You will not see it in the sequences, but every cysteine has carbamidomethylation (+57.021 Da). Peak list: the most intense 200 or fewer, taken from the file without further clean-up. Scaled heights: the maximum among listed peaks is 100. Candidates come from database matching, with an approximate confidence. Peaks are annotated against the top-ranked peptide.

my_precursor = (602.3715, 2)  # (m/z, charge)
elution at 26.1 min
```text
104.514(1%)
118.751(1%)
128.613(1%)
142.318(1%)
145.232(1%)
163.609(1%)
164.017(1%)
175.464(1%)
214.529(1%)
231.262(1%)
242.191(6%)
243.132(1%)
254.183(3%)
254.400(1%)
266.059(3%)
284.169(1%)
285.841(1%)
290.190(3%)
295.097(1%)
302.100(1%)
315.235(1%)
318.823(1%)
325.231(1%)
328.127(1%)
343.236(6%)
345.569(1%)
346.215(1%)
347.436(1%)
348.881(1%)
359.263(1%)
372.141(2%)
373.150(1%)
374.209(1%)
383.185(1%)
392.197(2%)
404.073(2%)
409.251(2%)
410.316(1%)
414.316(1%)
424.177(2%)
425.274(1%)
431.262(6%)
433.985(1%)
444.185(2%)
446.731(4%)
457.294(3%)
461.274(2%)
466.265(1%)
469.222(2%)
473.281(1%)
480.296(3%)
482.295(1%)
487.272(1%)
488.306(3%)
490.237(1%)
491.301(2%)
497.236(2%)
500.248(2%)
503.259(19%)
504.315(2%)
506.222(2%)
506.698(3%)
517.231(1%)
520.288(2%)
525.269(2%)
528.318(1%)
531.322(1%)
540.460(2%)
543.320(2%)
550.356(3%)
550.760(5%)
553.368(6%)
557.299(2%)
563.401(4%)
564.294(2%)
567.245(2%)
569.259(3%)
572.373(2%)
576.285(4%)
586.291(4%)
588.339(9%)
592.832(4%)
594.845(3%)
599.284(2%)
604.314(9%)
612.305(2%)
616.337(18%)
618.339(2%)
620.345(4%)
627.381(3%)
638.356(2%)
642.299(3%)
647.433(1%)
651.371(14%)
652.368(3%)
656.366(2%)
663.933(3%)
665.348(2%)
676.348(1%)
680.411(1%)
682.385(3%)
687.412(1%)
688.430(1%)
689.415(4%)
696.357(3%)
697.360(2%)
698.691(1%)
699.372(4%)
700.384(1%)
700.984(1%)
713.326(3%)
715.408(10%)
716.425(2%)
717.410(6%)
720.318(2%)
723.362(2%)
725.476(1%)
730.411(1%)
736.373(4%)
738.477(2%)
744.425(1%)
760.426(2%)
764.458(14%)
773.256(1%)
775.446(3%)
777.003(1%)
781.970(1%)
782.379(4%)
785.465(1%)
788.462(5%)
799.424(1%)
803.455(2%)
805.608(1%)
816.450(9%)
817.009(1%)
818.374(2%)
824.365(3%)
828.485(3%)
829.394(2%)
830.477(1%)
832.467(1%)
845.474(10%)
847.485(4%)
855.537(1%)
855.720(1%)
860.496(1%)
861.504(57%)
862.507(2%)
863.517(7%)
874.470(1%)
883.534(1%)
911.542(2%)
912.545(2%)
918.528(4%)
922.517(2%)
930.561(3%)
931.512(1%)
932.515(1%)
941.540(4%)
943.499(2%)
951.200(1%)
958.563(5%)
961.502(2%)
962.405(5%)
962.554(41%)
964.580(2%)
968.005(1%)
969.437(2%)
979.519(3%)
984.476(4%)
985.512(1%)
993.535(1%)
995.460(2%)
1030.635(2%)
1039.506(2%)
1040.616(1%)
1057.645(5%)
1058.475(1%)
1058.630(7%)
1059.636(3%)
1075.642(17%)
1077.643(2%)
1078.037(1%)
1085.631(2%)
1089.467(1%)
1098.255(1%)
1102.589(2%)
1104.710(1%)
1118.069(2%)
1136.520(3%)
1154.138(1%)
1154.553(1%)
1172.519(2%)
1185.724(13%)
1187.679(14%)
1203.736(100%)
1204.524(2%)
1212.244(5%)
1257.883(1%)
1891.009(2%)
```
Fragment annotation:
  359.263 y3
  488.306 y4
  651.371 y5
  764.458 y6
  861.504 y7
  431.262 y7++
  962.554 y8
  1075.642 y9
  242.191 b2
  343.236 b3
  553.368 b5
  716.425 b6
  845.474 b7
  958.563 b8
  1057.645 b9
  1058.630 y9-NH3
  941.540 b8-NH3
  1040.616 b9-NH3
  315.235 a3
  930.561 a8
  1203.736 precursor
  374.209 int(PLY)
  425.274 int(LTPL)
  616.337 int(PLYEL)
  715.408 int(PLYELV)
  862.507 y7 isotope
  1059.636 y9-NH3 isotope
Interpretation: KLTPLYELVK 99%
PTMs: none
Elemental formula: C58H98N12O15
Calculated monoisotopic mass: 1202.7275 Da
Mass error: +0.8 ppm
Matched intensity: 48%
Bonds covered: 9 of 9
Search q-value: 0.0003
From protein: Complement component C7 (C7, P10643)
Location: 420-429
Specificity: one end was not made by the enzyme
Order not fixed by the main ion series: none

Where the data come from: This one is from Homo sapiens. Peptides were generated by digestion with trypsin. The instrument in this experiment was maXis.